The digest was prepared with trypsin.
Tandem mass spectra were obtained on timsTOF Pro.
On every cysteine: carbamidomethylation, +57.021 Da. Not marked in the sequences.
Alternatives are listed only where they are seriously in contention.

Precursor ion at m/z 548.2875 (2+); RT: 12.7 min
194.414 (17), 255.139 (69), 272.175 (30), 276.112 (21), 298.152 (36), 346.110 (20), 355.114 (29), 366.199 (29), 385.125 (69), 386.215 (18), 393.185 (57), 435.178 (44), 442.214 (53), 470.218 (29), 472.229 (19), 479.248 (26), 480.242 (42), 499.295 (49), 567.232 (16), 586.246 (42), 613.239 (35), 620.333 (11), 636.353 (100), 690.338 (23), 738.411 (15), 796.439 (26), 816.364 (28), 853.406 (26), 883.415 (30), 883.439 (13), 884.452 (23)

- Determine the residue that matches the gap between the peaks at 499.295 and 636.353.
  The peaks are 137.058 apart, matching histidine (H) with residue mass 137.059.

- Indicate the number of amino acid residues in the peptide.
  Length: 9 residues.

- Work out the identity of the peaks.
  272.175 y_2
386.215 y_3
499.295 y_4
636.353 y_5
883.415 y_7
442.214 y_7^2
385.125 SCH internal

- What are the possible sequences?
  VLSCHINPR
Certainty: confident, 99%